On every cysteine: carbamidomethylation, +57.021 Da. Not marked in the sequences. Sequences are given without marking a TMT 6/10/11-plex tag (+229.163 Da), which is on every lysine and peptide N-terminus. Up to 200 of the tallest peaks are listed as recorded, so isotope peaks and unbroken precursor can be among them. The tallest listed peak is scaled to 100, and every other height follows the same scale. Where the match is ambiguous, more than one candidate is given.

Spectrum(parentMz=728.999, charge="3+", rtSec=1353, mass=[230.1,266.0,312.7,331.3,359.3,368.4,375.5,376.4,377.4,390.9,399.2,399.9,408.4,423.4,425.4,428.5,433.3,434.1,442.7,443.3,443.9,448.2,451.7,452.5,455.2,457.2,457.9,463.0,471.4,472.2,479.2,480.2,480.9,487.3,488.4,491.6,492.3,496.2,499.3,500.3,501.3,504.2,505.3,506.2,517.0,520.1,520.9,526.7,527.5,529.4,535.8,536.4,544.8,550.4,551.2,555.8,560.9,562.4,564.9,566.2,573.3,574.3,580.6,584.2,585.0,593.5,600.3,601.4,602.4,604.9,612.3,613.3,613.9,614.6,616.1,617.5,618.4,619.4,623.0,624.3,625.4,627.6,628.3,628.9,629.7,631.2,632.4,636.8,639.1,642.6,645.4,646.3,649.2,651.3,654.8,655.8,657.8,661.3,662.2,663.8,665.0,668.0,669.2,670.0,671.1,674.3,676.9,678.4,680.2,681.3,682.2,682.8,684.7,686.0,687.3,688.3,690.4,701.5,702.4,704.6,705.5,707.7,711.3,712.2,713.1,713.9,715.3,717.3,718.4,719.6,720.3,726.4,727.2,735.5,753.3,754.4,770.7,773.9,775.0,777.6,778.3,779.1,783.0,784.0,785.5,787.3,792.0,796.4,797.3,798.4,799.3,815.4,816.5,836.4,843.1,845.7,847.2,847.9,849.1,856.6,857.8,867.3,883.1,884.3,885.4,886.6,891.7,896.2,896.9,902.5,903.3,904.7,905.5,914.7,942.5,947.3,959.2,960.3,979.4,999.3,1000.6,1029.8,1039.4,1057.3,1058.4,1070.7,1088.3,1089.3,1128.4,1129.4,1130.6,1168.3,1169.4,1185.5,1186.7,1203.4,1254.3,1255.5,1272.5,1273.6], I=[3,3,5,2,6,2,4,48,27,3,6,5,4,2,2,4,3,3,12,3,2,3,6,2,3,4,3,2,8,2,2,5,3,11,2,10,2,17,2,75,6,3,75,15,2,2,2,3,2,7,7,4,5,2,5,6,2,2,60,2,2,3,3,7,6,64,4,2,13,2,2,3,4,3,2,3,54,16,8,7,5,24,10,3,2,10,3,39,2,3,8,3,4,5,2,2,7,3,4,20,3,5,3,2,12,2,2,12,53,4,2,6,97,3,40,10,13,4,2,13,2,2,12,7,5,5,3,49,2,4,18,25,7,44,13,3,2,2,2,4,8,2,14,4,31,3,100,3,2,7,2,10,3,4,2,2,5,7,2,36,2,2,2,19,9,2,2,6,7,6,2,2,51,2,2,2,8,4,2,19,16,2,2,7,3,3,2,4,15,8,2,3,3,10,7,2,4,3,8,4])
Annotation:
376.4  y1
442.7  b5(2+)
487.3  y2-H2O
488.4  y2-H2O 13C
496.2  b2
500.3  b6(2+)
505.3  y2
506.2  y2 13C
564.9  b7(2+)
593.5  b8(2+)
602.4  y9-H3PO4(2+)
618.4  y3
619.4  y3 13C
624.3  b3
636.8  b9(2+)
687.3  y4-H3PO4
688.3  y4-H3PO4 13C
717.3  y10(2+)
735.5  b11-H3PO4(2+)
753.3  b4
754.4  b4 13C
785.5  y4
792.0  b12-H3PO4(2+)
815.4  y5-H3PO4
816.5  y5-H3PO4 13C
856.6  b13-H3PO4(2+)
884.3  b5
885.4  b5 13C
902.5  y6-H3PO4
903.3  y6-H3PO4 13C
905.5  b13(2+)
999.3  b6
1128.4  b7
1129.4  b7 13C
1185.5  b8
1272.5  b9
1273.6  b9 13C
Best candidate: EHQEMDEGSQS[+79.9663]LEK (near certain)
From protein: Protein ELYS (AHCTF1, Q8WYP5)
Position in protein: 1287-1300
Species: Homo sapiens
Observed mass: 2183.975 Da

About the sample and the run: Organism(s): Homo sapiens. Digestion of the proteins employed trypsin. Instrument: Orbitrap Fusion Lumos, CID. Fragment masses are of low resolution, good to about 0.5 m/z.